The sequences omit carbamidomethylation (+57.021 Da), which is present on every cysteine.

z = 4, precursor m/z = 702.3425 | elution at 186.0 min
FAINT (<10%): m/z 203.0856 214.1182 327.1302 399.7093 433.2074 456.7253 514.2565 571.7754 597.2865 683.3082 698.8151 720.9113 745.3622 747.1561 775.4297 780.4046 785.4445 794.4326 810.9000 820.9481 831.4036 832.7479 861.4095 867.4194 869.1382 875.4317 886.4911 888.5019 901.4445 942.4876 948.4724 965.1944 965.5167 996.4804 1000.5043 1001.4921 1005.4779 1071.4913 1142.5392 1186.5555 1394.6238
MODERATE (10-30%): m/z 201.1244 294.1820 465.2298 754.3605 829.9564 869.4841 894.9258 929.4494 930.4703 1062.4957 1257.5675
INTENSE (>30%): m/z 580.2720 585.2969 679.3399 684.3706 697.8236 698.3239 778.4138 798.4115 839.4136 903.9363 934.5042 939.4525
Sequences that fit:
- ERVEAVNMAEGIIHDTETKMEEFK (near certain, 99%)
Modifications: none; Molecular formula: C119H192N32O42S2; Theoretical neutral mass: 2805.3313 Da; Bonds covered: 15 of 23; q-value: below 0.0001; From protein: Stress-70 protein, mitochondrial (Hspa9, P38647); Residues: 577-600; Organism: Mus musculus; Order not fixed by the main ion series: E1-E4, T16-E17, T18-K19, M20-E22, F23-K24
Interpreted peaks:
ion	m/z
b7	798.4115
y14^2	839.4136
y15^2	903.9363
y16^2	939.4525
y11^2 M+1	698.3239
b5	585.2969
b6	684.3706
y11^2	697.8236
b8	929.4494
y10	1257.5675
y2	294.1820
y15-18^2	894.9258
y12^2	754.3605
b8^2	465.2298
b7^2	399.7093
internal-MA	203.0856
y7^2	456.7253
y5	683.3082
y11	1394.6238
b7-18	780.4046
b11	1186.5555
y13^2	810.9000
y9	1142.5392
internal-VN	214.1182
y9^2	571.7754
b4	514.2565
y12-18^2	745.3622
Apparently also in the isolation window: GMSLNLEPDNVGVVVFGNDK [z=3] - y4 433.2074, y5 580.2720, y6 679.3399, y7 778.4138, y9 934.5042

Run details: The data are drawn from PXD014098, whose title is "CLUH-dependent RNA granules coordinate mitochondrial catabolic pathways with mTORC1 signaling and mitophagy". The sample under study is from Mus musculus. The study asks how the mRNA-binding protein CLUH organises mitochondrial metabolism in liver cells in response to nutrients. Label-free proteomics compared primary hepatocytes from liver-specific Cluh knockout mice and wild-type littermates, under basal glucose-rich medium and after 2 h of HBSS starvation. Experimental condition: material: primary hepatocytes; genotype: liver-specific Cluh knockout. Enzyme: trypsin. Which instrument and fragmentation? Q Exactive and HCD.